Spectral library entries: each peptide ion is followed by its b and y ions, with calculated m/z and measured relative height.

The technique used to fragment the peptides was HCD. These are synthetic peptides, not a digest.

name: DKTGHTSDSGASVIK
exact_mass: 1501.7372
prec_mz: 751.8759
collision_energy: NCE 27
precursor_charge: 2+
masses: [147.113, 260.197, 539.257, 622.281, 630.315, 661.388, 678.823, 694.362, 842.364, 863.447, 964.495, 1101.553, 1158.575, 1243.555, 1356.639]
heights: [350, 770, 260, 730, 1000, 290, 190, 990, 320, 300, 1000, 210, 320, 780, 630]
assignment: ["y1+", "y2+", "b5+", "b13++", "y13++", "y7+", "b14++", "y14++", "b8+", "y9+", "y10+", "y11+", "y12+", "b13+", "b14+"]

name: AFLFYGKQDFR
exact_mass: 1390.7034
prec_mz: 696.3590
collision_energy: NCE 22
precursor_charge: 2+
masses: [175.119, 219.113, 322.187, 332.197, 437.214, 457.230, 479.265, 530.764, 565.273, 587.306, 642.329, 660.840, 693.368, 699.350, 750.389, 827.445, 913.453, 955.504, 1060.521, 1070.531, 1173.605, 1217.599]
heights: [110, 560, 1000, 760, 100, 130, 300, 670, 270, 840, 150, 240, 150, 80, 890, 40, 740, 20, 490, 510, 140, 60]
assignment: ["y1+", "b2+", "y2+", "b3+", "y3+", "y7++", "b4+", "y8++", "y4+", "y9++", "b5+", "y10++", "y5+", "b6+", "y6+", "b7+", "y7+", "b8+", "y8+", "b9+", "y9+", "b10+"]

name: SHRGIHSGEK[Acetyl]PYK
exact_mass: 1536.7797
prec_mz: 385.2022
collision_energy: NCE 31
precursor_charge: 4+
masses: [147.113, 204.118, 225.098, 230.126, 259.137, 276.156, 278.144, 289.171, 310.176, 321.158, 344.686, 353.692, 377.860, 381.199, 382.203, 388.202, 407.229, 416.712, 438.221, 481.234, 484.257, 551.305, 566.286, 577.334, 688.364, 706.377, 763.398, 775.396, 832.417, 850.430, 961.460]
heights: [460, 320, 190, 20, 40, 20, 20, 10, 790, 40, 540, 70, 20, 90, 20, 350, 950, 450, 110, 1000, 40, 410, 170, 120, 420, 20, 50, 10, 40, 20, 70]
assignment: ["y1+", "y3++", "b2+", "b6+++", "b7+++", "b5++", "b8+++", "y4++", "y2+", "b9+++", "b6++", "y5++", "b10+++", "b3+", "y6++", "b7++", "y3+", "b8++", "b4+", "b9++", "y12+++", "b5+", "b10++", "y4+", "b6+", "y5+", "y6+", "b7+", "b8+", "y7+", "b9+"]

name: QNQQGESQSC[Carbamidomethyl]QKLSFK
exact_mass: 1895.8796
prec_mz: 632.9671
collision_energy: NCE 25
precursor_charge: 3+
masses: [243.109, 371.167, 499.260, 563.290, 606.806, 671.327, 699.838, 763.867, 827.896, 884.918, 997.514]
heights: [105, 79, 105, 53, 316, 79, 1000, 368, 237, 53, 53]
assignment: ["b2+", "b3+", "y8++", "y9++", "y10++", "y11++", "y12++", "y13++", "y14++", "y15++", "y8+"]

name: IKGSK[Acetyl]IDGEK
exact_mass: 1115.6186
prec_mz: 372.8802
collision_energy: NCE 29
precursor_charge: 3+
masses: [147.113, 242.186, 276.155, 278.676, 299.208, 333.177, 386.240, 409.716, 448.204, 502.275, 556.345, 561.288, 731.393, 818.425, 875.447]
heights: [520, 140, 80, 130, 40, 730, 20, 10, 1000, 310, 360, 340, 50, 10, 160]
assignment: ["y1+", "b2+", "y2+", "b5++", "b3+", "y3+", "b4+", "y7++", "y4+", "y9++", "b5+", "y5+", "y6+", "y7+", "y8+"]

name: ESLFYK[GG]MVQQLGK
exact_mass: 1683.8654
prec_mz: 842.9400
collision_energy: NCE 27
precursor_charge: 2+
masses: [147.113, 204.134, 217.082, 317.218, 330.166, 445.277, 477.234, 523.295, 573.336, 604.826, 640.298, 672.404, 678.361, 684.834, 734.903, 741.376, 778.419, 803.444, 882.436, 1013.476, 1045.582, 1112.544, 1208.646, 1240.603, 1355.714, 1368.662, 1468.798, 1481.746, 1538.767, 1555.830]
heights: [120, 660, 130, 350, 370, 340, 210, 100, 530, 440, 90, 450, 750, 10, 310, 20, 100, 1000, 250, 100, 910, 150, 850, 90, 330, 60, 30, 120, 30, 10]
assignment: ["y1+", "y2+", "b2+", "y3+", "b3+", "y4+", "b4+", "y8++", "y5+", "y9++", "b5+", "y6+", "y10++", "b10++", "y11++", "b11++", "y12++", "y7+", "b6+", "b7+", "y8+", "b8+", "y9+", "b9+", "y10+", "b10+", "y11+", "b11+", "b12+", "y12+"]

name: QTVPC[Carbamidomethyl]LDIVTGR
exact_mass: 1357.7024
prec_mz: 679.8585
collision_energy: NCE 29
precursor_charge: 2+
masses: [230.114, 232.140, 329.182, 333.188, 432.257, 515.771, 545.341, 565.305, 660.367, 773.452, 933.482, 1030.535, 1129.603]
heights: [170, 20, 90, 30, 40, 520, 70, 60, 80, 70, 70, 1000, 90]
assignment: ["b2+", "y2+", "b3+", "y3+", "y4+", "y9++", "y5+", "y10++", "y6+", "y7+", "y8+", "y9+", "y10+"]

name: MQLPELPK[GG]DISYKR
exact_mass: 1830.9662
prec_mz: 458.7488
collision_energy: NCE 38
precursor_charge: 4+
masses: [175.119, 233.642, 260.106, 277.158, 303.214, 333.700, 373.190, 391.214, 466.277, 470.243, 487.268, 512.283, 553.309, 560.809, 599.286, 617.351, 666.393, 712.370, 730.399, 765.387, 781.420, 1023.558, 1120.611, 1233.695]
heights: [300, 30, 720, 40, 110, 90, 360, 10, 160, 50, 20, 120, 500, 1000, 90, 90, 290, 30, 30, 20, 530, 230, 140, 20]
assignment: ["y1+", "y3++", "b2+", "y4++", "y2+", "y5++", "b3+", "y6++", "y3+", "b4+", "y11+++", "y7++", "y4+", "y8++", "b5+", "y9++", "y5+", "b6+", "y11++", "b12++", "y6+", "y7+", "y8+", "y9+"]

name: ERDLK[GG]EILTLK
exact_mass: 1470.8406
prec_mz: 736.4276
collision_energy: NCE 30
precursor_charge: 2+
masses: [147.113, 260.197, 361.245, 401.178, 443.225, 474.329, 499.767, 514.262, 556.309, 587.413, 606.833, 663.375, 671.906, 756.400, 885.442, 998.527, 1111.611, 1212.658, 1325.742]
heights: [1000, 910, 810, 150, 130, 280, 370, 250, 130, 210, 510, 210, 470, 180, 470, 560, 720, 630, 500]
assignment: ["y1+", "y2+", "y3+", "b3+", "b6++", "y4+", "b7++", "b4+", "b8++", "y5+", "b9++", "b10++", "y10++", "b5+", "b6+", "b7+", "b8+", "b9+", "b10+"]

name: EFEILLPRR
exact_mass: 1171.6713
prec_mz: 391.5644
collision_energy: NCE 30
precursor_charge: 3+
masses: [175.119, 214.640, 271.182, 277.118, 327.724, 331.220, 384.266, 428.273, 448.787, 522.322, 541.357, 654.441]
heights: [270, 180, 390, 50, 750, 10, 810, 330, 1000, 140, 100, 90]
assignment: ["y1+", "y3++", "y4++", "b2+", "y5++", "y2+", "y6++", "y3+", "y7++", "y8++", "y4+", "y5+"]

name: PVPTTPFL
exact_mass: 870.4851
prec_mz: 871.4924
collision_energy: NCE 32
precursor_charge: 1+
masses: [197.128, 279.170, 294.181, 376.223, 395.229, 477.271, 496.277, 675.371, 740.398, 774.440]
heights: [170, 150, 40, 1000, 50, 300, 140, 560, 20, 40]
assignment: ["b2+", "y2+", "b3+", "y3+", "b4+", "y4+", "b5+", "y6+", "b7+", "y7+"]